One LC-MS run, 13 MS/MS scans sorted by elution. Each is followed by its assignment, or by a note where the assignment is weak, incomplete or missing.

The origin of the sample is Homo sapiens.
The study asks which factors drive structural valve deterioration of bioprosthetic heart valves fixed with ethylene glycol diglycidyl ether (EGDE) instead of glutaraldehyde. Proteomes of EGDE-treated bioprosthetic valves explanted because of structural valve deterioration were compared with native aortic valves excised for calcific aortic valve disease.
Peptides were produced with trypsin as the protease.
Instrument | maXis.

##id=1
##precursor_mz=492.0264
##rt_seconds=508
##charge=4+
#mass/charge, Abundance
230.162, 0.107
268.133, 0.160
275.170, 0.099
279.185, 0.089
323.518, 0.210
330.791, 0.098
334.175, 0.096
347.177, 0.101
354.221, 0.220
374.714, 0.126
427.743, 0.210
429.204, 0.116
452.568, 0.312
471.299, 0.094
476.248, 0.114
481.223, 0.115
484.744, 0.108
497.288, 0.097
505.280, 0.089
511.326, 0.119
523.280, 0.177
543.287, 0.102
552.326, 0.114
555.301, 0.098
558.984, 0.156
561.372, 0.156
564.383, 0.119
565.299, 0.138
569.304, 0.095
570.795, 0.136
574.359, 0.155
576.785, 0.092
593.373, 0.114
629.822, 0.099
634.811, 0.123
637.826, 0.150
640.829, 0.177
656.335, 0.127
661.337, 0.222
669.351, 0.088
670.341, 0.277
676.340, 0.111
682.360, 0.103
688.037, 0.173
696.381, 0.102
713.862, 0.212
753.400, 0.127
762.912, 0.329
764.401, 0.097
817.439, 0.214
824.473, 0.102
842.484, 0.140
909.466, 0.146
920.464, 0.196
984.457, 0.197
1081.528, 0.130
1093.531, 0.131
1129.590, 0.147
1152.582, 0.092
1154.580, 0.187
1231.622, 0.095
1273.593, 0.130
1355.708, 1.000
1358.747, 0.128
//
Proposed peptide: VTIKPAPETE(cam)KRPQDAK
Match probability: 30%
Alternatives: VTIKPAPETEKRPQDAK(cam), probability 5%
Localization is not certain.
Annotated peaks for the first candidate:
- 1355.708: y11
- 452.568: y11³⁺
- 354.221: b7²⁺
- 817.439: y14-H2O²⁺
- 713.862: y12²⁺
- 1129.590: y9
- 842.484: y7
- 565.299: y9²⁺
- 753.400: y13-H2O²⁺
- 476.248: y12³⁺
- 593.373: b6-NH3
- 824.473: y7-H2O
- 696.381: y6-H2O
- 629.822: y10²⁺
- 669.351: y11-H2O²⁺

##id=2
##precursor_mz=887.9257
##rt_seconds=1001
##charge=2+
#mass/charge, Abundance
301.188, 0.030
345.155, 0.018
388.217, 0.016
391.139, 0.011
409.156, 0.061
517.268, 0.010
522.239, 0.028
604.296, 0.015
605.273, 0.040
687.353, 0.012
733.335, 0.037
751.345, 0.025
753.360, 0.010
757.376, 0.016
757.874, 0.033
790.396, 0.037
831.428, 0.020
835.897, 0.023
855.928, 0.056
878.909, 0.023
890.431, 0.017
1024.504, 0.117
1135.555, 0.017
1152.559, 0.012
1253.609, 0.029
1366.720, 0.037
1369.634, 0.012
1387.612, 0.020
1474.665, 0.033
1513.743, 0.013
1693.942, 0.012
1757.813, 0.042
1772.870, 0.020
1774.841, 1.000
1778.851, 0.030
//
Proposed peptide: NFM(ox)LTQPHSVSESPGK
Match probability: 99%
Modifications: oxidation on M3; Bonds covered: 10 of 15
Annotated peaks:
- 1774.841: precursor
- 1024.504: y10
- 409.156: b3
- 855.928: precursor-CH4SO²⁺
- 605.273: b5-H2O
- 733.335: b6-H2O
- 1366.720: y13
- 790.396: y8
- 1474.665: b13
- 301.188: y3
- 1253.609: y12
- 522.239: b4
- 751.345: b6
- 878.909: precursor-H2O²⁺
- 1387.612: b12
- 345.155: b3-CH4SO
- 1135.555: y11-NH3
- 757.376: y14²⁺
- 388.217: y4
- 604.296: y6
- 1513.743: y14
- 1369.634: b12-H2O
- 1152.559: y11
- 391.139: b3-H2O
- 517.268: y5

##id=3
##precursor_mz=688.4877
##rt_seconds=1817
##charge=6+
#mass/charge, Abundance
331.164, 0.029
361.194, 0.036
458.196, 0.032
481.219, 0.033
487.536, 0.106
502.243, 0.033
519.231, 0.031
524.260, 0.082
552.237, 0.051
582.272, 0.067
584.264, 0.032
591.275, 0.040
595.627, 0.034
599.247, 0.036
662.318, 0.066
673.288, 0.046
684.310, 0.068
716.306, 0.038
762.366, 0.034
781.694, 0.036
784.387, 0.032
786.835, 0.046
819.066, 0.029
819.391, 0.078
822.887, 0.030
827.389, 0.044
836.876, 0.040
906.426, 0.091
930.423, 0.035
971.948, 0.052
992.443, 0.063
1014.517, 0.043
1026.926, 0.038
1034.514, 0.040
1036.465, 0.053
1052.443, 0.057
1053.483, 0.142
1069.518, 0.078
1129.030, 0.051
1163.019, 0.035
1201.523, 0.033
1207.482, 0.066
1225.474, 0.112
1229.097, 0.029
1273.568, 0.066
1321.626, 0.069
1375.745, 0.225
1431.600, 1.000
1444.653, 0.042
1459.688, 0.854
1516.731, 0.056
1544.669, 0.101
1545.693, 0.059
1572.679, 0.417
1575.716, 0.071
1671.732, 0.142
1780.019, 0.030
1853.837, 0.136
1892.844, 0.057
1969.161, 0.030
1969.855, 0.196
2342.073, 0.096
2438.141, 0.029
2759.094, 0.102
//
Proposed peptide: none found

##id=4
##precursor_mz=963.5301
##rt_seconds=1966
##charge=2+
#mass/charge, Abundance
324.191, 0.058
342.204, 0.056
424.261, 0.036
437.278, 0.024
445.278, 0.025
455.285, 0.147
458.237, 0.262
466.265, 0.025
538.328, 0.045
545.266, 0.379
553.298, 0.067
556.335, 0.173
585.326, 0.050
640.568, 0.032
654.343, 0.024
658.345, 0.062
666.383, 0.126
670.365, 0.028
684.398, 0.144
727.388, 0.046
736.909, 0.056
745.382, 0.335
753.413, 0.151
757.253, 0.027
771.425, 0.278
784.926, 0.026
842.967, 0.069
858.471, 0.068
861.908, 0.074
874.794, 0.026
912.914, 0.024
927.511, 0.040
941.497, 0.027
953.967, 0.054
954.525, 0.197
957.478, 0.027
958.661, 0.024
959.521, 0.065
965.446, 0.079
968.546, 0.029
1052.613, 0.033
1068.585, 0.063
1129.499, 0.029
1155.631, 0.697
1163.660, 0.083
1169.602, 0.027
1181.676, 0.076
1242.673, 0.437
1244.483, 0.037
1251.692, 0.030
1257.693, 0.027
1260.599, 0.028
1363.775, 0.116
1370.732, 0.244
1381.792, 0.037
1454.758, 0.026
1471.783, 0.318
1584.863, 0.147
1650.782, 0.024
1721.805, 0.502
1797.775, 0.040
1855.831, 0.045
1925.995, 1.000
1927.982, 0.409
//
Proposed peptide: QGRLRPTVC(cam)GVEELRR
Match probability: 45%
Annotated peaks:
- 1471.783: y12
- 954.525: precursor-H2O²⁺
- 1584.863: y13
- 858.471: y7
- 1068.585: b9
- 658.345: y11²⁺
- 727.388: y12-H2O²⁺
- 1454.758: y12-NH3

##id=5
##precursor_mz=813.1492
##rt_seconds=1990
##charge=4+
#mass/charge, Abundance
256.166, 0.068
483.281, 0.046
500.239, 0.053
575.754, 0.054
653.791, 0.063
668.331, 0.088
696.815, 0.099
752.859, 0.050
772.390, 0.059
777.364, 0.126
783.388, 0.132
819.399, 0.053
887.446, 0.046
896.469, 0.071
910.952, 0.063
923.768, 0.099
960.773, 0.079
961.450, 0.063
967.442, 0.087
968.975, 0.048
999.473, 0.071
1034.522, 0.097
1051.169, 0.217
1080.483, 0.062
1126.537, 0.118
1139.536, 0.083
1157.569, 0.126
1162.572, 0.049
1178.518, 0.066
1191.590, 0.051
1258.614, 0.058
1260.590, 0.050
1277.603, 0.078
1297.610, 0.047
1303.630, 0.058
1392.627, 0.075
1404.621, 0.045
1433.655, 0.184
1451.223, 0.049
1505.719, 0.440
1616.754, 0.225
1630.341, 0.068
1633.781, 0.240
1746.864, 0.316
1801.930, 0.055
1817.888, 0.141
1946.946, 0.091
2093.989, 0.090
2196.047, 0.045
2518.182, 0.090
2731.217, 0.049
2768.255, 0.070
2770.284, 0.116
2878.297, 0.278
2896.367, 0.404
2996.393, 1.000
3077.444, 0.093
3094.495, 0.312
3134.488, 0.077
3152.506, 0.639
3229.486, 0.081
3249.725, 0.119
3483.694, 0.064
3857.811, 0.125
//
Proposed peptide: unassigned

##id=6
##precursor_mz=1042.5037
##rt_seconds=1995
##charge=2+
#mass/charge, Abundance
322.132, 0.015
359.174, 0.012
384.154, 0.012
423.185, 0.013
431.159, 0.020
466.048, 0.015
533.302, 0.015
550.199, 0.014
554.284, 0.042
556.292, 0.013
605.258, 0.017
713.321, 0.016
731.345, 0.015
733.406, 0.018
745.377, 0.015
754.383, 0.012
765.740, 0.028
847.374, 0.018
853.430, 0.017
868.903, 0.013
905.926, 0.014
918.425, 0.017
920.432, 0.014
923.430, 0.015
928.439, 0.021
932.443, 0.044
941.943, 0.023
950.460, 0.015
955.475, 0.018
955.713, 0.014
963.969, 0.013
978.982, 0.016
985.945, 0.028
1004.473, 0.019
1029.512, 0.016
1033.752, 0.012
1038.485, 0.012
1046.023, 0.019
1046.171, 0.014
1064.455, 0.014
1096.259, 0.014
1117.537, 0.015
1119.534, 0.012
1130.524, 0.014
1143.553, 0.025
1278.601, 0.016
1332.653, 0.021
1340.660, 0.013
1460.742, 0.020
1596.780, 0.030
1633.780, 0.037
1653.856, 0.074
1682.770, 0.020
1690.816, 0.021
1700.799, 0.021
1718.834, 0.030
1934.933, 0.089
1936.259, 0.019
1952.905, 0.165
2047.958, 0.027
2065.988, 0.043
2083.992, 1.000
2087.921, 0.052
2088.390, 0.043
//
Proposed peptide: WEDPGKQLYNVEATSYAL
Match probability: 85%
Modifications: none; Bonds covered: 8 of 17
Annotated peaks:
- 2083.992: precursor
- 1952.905: b17
- 1653.856: y15
- 932.443: b16-H2O²⁺
- 554.284: y5
- 1718.834: b15
- 1700.799: b15-H2O
- 1690.816: a15
- 431.159: b3
- 853.430: y8
- 713.321: b6
- 950.460: y9-NH3
- 1117.537: b9
- 1130.524: y10

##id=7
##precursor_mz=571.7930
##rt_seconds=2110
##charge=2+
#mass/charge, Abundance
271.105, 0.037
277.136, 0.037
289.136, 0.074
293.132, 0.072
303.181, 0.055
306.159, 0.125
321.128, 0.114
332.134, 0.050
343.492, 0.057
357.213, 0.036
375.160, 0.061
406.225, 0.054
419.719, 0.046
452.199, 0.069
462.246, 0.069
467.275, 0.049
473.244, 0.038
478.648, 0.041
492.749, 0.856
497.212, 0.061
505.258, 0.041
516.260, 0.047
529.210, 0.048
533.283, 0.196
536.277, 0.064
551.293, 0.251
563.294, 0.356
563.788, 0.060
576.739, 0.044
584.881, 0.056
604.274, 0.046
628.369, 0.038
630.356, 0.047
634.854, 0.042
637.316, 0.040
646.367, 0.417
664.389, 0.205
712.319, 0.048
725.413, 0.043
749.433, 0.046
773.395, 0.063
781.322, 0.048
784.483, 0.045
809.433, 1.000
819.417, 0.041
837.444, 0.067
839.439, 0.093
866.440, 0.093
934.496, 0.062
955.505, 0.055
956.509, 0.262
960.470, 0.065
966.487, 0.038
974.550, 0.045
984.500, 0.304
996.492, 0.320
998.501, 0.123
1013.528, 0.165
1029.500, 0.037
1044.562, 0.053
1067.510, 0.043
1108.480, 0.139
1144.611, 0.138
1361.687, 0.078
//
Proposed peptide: WFYIAS(-h2o)AFR
Match probability: 85%
Modifications: dehydration on S6; Bonds covered: 5 of 8
Annotated peaks:
- 809.433: y7
- 646.367: y6
- 956.509: y8
- 533.283: y5
- 306.159: a2
- 462.246: y4
- 497.212: b3
- 516.260: y5-NH3

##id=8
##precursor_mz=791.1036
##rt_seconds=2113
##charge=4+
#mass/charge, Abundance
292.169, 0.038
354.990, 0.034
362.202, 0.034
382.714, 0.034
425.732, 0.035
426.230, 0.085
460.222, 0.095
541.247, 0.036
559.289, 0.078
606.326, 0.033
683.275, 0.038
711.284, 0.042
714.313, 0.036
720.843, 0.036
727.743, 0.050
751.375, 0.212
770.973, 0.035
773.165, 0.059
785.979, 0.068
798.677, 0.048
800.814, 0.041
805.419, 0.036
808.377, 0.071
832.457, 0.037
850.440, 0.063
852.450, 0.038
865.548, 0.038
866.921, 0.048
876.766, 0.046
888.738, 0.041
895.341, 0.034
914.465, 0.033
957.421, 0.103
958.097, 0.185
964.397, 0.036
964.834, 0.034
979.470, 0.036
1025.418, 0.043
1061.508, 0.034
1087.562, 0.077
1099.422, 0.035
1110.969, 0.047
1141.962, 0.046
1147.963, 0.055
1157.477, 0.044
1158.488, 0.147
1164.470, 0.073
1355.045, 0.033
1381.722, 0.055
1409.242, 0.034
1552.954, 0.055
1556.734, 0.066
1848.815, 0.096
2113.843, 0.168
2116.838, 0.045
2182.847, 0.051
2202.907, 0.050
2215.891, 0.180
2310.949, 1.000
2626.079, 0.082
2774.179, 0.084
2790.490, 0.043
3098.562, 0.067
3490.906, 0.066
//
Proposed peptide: YKPFSQVPTGEVFYYSC(cam)EYNFVSPSK + a calcium ion in place of two protons (+37.947 Da) (site open)
Match probability: 40%
Annotated peaks:
- 751.375: b6
- 2113.843: y17
- 2626.079: y22
- 1087.562: b10-H2O
- 850.440: b7
- 1147.963: y19-NH3²⁺
- 2202.907: b18-H2O
- 1110.969: b18²⁺
- 292.169: b2
- 964.397: y15²⁺
- 1099.422: y18-NH3²⁺
- 425.732: b7²⁺

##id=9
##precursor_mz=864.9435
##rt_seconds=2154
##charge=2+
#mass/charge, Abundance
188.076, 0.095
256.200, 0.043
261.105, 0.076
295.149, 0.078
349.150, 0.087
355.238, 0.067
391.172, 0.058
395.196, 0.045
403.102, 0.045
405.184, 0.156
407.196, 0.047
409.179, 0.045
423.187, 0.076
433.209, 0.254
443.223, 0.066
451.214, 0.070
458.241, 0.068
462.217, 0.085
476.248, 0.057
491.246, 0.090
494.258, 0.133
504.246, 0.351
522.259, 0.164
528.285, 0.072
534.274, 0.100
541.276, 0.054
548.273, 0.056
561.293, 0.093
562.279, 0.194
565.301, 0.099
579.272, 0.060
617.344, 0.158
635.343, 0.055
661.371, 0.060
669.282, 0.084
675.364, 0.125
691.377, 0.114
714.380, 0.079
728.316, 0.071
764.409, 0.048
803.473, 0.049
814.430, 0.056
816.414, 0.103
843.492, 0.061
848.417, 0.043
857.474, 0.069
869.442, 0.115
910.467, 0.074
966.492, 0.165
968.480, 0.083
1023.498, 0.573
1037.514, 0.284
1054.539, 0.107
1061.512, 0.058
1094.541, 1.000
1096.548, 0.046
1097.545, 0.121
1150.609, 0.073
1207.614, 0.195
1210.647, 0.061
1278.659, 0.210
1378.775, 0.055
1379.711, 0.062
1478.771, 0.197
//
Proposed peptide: none found

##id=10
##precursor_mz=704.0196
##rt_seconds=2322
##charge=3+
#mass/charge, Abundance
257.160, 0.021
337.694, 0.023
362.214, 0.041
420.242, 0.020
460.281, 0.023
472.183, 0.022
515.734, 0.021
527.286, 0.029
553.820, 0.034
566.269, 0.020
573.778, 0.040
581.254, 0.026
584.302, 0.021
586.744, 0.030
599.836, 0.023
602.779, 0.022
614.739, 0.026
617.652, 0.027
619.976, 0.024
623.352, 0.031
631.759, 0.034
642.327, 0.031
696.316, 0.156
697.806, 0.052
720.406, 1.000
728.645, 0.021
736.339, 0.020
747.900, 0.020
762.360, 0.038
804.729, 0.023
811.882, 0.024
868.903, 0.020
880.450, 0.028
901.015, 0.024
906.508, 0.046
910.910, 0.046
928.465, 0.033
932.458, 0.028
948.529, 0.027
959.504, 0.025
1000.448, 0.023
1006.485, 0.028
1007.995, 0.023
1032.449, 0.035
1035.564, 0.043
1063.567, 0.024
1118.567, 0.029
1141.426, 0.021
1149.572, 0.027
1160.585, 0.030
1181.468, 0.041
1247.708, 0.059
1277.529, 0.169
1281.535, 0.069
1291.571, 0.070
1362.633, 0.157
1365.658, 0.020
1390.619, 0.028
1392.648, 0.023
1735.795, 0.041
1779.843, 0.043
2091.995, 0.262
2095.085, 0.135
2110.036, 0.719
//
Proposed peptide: VFKDVFLEM(ox)NIPYSVVR with a calcium ion in place of two protons (+37.947 Da) (unlocalised)
Match probability: 40%
Annotated peaks:
- 720.406: y6
- 2110.036: precursor
- 1362.633: a11
- 1735.795: y14
- 623.352: y5
- 932.458: y15²⁺
- 1390.619: b11
- 460.281: y4
- 257.160: y2-NH3

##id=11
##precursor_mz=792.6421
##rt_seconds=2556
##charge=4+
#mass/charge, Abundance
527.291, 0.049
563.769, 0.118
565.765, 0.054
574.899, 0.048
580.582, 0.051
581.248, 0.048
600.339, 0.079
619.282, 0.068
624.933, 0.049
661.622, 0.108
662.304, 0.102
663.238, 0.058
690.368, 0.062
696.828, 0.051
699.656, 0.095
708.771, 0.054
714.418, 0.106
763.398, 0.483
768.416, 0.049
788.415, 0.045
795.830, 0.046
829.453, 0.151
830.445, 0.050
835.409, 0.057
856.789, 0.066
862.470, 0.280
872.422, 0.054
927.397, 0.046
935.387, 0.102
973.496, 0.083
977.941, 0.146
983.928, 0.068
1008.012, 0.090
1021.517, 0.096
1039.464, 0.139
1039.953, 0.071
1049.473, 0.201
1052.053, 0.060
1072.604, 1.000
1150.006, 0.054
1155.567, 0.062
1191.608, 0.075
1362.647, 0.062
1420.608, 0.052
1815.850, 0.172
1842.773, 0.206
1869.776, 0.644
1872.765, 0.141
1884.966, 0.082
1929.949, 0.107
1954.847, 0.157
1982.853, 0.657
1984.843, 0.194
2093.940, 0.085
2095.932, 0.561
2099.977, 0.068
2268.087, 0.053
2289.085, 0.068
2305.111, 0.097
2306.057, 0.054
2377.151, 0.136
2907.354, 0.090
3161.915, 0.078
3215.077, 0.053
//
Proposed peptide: FRVVSM(ox)DENFHPLNELIPLVYIQDPK and a calcium ion in place of two protons (+37.947 Da), position not fixed by the fragments
Match probability: 35%
Annotated peaks:
- 1072.604: y9
- 1982.853: b16
- 1869.776: b15
- 2095.932: b17
- 763.398: y6
- 862.470: y7
- 1039.464: b17-H2O²⁺
- 661.622: b16³⁺
- 714.418: y12²⁺
- 935.387: b15²⁺
- 2907.354: b24-NH3
- 600.339: y5
- 1039.953: b17-NH3²⁺
- 2289.085: b19-NH3
- 2306.057: b19
- 708.771: b11²⁺

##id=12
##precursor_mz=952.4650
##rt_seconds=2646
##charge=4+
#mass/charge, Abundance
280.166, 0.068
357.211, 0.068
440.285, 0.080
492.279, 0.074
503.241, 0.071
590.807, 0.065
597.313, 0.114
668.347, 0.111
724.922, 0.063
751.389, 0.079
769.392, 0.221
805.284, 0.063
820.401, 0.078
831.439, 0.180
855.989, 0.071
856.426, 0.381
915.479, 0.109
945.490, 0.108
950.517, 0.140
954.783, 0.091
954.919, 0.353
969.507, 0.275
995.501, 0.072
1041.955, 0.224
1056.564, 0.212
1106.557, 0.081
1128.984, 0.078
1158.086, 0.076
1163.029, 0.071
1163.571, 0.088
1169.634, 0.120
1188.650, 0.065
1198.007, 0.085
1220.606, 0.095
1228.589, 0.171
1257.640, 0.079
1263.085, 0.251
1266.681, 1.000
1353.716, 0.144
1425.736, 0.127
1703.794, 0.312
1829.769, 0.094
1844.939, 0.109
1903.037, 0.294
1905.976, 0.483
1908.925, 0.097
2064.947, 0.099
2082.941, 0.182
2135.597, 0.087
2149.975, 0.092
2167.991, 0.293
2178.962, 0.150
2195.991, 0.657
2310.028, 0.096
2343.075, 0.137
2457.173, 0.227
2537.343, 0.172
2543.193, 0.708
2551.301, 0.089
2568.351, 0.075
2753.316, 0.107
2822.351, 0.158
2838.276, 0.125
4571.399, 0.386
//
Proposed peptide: none found

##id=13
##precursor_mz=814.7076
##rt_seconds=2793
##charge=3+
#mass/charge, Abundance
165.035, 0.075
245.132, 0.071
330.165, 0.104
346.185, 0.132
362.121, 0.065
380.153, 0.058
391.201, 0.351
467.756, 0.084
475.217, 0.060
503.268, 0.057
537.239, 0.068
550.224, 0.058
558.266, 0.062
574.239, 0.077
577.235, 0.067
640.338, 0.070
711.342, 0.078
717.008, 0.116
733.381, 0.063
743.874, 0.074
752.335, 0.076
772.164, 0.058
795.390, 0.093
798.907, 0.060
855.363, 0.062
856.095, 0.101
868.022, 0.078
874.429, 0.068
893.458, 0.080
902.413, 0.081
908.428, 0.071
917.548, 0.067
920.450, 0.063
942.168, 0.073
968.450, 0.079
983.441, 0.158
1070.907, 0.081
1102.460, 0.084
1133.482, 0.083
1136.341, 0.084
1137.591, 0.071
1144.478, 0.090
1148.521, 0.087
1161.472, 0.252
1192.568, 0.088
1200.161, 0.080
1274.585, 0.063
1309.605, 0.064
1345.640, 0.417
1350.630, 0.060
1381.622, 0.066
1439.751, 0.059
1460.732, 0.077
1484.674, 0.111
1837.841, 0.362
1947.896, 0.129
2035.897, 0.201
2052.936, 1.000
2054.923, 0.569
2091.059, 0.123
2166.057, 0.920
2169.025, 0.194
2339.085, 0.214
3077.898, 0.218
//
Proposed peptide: unassigned